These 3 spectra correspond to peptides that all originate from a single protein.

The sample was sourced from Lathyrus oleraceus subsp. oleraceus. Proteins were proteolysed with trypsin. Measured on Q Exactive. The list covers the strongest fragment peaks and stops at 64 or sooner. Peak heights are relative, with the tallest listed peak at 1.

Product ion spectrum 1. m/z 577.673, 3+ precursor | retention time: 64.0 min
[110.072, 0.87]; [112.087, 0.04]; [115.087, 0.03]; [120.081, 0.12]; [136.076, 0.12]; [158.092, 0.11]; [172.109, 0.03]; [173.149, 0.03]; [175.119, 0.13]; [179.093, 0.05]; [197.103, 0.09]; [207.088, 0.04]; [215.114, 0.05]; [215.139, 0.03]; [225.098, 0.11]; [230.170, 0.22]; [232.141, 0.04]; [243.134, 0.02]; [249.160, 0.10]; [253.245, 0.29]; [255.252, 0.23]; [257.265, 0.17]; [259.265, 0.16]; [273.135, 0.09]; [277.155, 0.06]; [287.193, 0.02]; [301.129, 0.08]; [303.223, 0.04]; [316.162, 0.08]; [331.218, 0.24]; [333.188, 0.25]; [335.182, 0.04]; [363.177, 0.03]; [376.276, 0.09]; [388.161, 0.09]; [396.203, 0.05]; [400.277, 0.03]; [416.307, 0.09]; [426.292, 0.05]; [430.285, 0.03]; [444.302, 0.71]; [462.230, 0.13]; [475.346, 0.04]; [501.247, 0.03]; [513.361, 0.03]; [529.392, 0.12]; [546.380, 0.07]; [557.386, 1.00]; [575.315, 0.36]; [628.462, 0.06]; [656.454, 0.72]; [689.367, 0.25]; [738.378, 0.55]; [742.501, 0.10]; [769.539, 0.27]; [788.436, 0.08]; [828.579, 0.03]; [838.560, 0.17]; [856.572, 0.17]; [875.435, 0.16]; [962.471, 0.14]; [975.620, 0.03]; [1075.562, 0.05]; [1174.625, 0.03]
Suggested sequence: (tmt)-TLIVLSHYLETGR [0.99]
Ion assignments:
[110.072, 0.87] (H immonium); [112.087, 0.04] (R-NH3 immonium); [115.087, 0.03] (?); [120.081, 0.12] (?); [136.076, 0.12] (Y immonium); [158.092, 0.11] (y(1)-NH3); [172.109, 0.03] (?); [173.149, 0.03] (?); [175.119, 0.13] (y(1)); [179.093, 0.05] (?); [197.103, 0.09] (SH-CO internal); [207.088, 0.04] (SH-H2O internal); [215.114, 0.05] (y(2)-NH3); [215.139, 0.03] (LE-CO internal); [225.098, 0.11] (SH internal); [230.170, 0.22] (tag ion); [232.141, 0.04] (y(2)); [243.134, 0.02] (LE internal); [249.160, 0.10] (YL-CO internal); [253.245, 0.29] (?); [255.252, 0.23] (?); [257.265, 0.17] (?); [259.265, 0.16] (?); [273.135, 0.09] (HY-CO internal); [277.155, 0.06] (YL internal); [287.193, 0.02] (?); [301.129, 0.08] (HY internal); [303.223, 0.04] (a(1)); [316.162, 0.08] (y(3)-NH3); [331.218, 0.24] (b(1)); [333.188, 0.25] (y(3)); [335.182, 0.04] (?); [363.177, 0.03] (?); [376.276, 0.09] (?); [388.161, 0.09] (SHY internal); [396.203, 0.05] (?); [400.277, 0.03] (?); [416.307, 0.09] (a(2)); [426.292, 0.05] (b(2)-H2O); [430.285, 0.03] (?); [444.302, 0.71] (b(2)); [462.230, 0.13] (y(4)); [475.346, 0.04] (?); [501.247, 0.03] (LSHY internal); [513.361, 0.03] (?); [529.392, 0.12] (a(3)); [546.380, 0.07] (?); [557.386, 1.00] (b(3)); [575.315, 0.36] (y(5)); [628.462, 0.06] (a(4)); [656.454, 0.72] (b(4)); [689.367, 0.25] (?); [738.378, 0.55] (y(6)); [742.501, 0.10] (?); [769.539, 0.27] (b(5)); [788.436, 0.08] (?); [828.579, 0.03] (a(6)); [838.560, 0.17] (b(6)-H2O); [856.572, 0.17] (b(6)); [875.435, 0.16] (y(7)); [962.471, 0.14] (y(8)); [975.620, 0.03] (b(7)-H2O); [1075.562, 0.05] (y(9)); [1174.625, 0.03] (y(10))

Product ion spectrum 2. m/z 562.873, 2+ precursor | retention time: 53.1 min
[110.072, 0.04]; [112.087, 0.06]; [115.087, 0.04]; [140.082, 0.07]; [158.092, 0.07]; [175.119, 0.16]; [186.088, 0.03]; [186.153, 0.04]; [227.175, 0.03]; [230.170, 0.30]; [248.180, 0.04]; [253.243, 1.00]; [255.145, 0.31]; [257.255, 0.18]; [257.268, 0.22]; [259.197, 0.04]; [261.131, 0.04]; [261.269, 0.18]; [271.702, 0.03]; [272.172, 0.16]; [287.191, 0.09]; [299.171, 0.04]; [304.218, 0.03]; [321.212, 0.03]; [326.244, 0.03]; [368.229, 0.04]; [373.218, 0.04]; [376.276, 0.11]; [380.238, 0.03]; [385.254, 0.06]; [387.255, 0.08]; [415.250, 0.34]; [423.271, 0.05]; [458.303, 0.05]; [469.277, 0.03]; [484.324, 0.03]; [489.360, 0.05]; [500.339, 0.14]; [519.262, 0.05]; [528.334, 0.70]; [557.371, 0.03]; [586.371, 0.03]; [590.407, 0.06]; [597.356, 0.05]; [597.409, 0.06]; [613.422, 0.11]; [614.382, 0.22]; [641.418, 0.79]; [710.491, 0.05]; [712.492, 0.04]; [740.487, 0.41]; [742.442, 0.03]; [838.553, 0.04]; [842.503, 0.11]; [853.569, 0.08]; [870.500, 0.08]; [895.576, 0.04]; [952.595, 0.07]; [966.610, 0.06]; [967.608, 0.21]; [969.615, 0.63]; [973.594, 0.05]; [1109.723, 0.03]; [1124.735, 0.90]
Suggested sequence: (tmt)-GQLIVLPR [0.99]
Ion assignments:
[110.072, 0.04] (?); [112.087, 0.06] (R-NH3 immonium); [115.087, 0.04] (?); [140.082, 0.07] (?); [158.092, 0.07] (y(1)-NH3); [175.119, 0.16] (y(1)); [186.088, 0.03] (?); [186.153, 0.04] (?); [227.175, 0.03] (?); [230.170, 0.30] (tag ion); [248.180, 0.04] (?); [253.243, 1.00] (?); [255.145, 0.31] (y(2)-NH3); [257.255, 0.18] (?); [257.268, 0.22] (?); [259.197, 0.04] (a(1)); [261.131, 0.04] (?); [261.269, 0.18] (?); [271.702, 0.03] (?); [272.172, 0.16] (y(2)); [287.191, 0.09] (b(1)); [299.171, 0.04] (?); [304.218, 0.03] (?); [321.212, 0.03] (?); [326.244, 0.03] (LIV internal); [368.229, 0.04] (y(3)-NH3); [373.218, 0.04] (?); [376.276, 0.11] (?); [380.238, 0.03] (?); [385.254, 0.06] (y(3)); [387.255, 0.08] (a(2)); [415.250, 0.34] (b(2)); [423.271, 0.05] (?); [458.303, 0.05] (?); [469.277, 0.03] (?); [484.324, 0.03] (y(4)); [489.360, 0.05] (?); [500.339, 0.14] (a(3)); [519.262, 0.05] (?); [528.334, 0.70] (b(3)); [557.371, 0.03] (?); [586.371, 0.03] (?); [590.407, 0.06] (?); [597.356, 0.05] (?); [597.409, 0.06] (y(5)); [613.422, 0.11] (a(4)); [614.382, 0.22] (?); [641.418, 0.79] (b(4)); [710.491, 0.05] (y(6)); [712.492, 0.04] (a(5)); [740.487, 0.41] (b(5)); [742.442, 0.03] (?); [838.553, 0.04] (y(7)); [842.503, 0.11] (?); [853.569, 0.08] (b(6)); [870.500, 0.08] (?); [895.576, 0.04] (?); [952.595, 0.07] (?); [966.610, 0.06] (?); [967.608, 0.21] (?); [969.615, 0.63] (?); [973.594, 0.05] (?); [1109.723, 0.03] (?); [1124.735, 0.90] (p)

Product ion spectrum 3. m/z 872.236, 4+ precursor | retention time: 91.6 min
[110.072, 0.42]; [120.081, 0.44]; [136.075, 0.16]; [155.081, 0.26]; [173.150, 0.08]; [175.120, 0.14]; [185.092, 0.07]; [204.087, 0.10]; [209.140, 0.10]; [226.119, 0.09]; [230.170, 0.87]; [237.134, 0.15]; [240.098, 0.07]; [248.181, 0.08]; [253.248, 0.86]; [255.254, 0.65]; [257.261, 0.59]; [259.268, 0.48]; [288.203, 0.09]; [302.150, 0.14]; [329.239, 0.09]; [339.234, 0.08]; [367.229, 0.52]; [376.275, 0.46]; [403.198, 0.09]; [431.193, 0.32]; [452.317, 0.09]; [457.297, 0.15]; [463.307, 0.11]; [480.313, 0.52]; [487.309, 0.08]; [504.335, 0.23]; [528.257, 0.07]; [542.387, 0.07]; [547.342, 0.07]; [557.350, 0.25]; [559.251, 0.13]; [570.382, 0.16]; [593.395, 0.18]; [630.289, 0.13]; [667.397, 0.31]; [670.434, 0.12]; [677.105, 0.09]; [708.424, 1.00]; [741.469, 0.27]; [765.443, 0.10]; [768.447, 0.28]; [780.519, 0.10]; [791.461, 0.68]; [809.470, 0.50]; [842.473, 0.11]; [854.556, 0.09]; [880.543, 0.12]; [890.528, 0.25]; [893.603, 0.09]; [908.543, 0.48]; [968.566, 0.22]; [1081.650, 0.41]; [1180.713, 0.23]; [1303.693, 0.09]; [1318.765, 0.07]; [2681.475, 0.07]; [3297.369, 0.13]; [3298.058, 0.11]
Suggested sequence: (tmt)-HILDTVPGFEQAIQGYAVHVLSLTYQK(tmt) [0.99]
Ion assignments:
[110.072, 0.42] (H immonium); [120.081, 0.44] (F immonium); [136.075, 0.16] (Y immonium); [155.081, 0.26] (PG internal); [173.150, 0.08] (?); [175.120, 0.14] (?); [185.092, 0.07] (?); [204.087, 0.10] (?); [209.140, 0.10] (VH-CO internal); [226.119, 0.09] (?); [230.170, 0.87] (tag ion); [237.134, 0.15] (VH internal); [240.098, 0.07] (?); [248.181, 0.08] (?); [253.248, 0.86] (?); [255.254, 0.65] (?); [257.261, 0.59] (?); [259.268, 0.48] (?); [288.203, 0.09] (?); [302.150, 0.14] (PGF internal); [329.239, 0.09] (?); [339.234, 0.08] (a(1)); [367.229, 0.52] (b(1)); [376.275, 0.46] (y(1)); [403.198, 0.09] (?); [431.193, 0.32] (PGFE internal); [452.317, 0.09] (a(2)); [457.297, 0.15] (?); [463.307, 0.11] (?); [480.313, 0.52] (b(2)); [487.309, 0.08] (y(2)-NH3); [504.335, 0.23] (y(2)); [528.257, 0.07] (?); [542.387, 0.07] (?); [547.342, 0.07] (?); [557.350, 0.25] (?); [559.251, 0.13] (PGFEQ internal); [570.382, 0.16] (?); [593.395, 0.18] (b(3)); [630.289, 0.13] (PGFEQA internal); [667.397, 0.31] (y(3)); [670.434, 0.12] (?); [677.105, 0.09] (?); [708.424, 1.00] (b(4)); [741.469, 0.27] (?); [765.443, 0.10] (?); [768.447, 0.28] (y(4)); [780.519, 0.10] (?); [791.461, 0.68] (b(5)-H2O); [809.470, 0.50] (b(5)); [842.473, 0.11] (?); [854.556, 0.09] (?); [880.543, 0.12] (a(6)); [890.528, 0.25] (b(6)-H2O); [893.603, 0.09] (?); [908.543, 0.48] (b(6)); [968.566, 0.22] (y(6)); [1081.650, 0.41] (y(7)); [1180.713, 0.23] (y(8)); [1303.693, 0.09] (?); [1318.765, 0.07] (?); [2681.475, 0.07] (?); [3297.369, 0.13] (?); [3298.058, 0.11] (?)

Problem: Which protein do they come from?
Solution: Eukaryotic translation initiation factor 3 subunit K (KIW84_040699, A0A9D4XAY7, Pisum sativum).

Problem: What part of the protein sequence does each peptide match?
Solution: TLIVLSHYLETGR (108-120), HILDTVPGFEQAIQGYAVHVLSLTYQK (133-159), GQLIVLPR (198-205).

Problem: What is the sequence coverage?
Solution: They cover 21% of the protein, 48 of its 234 residues.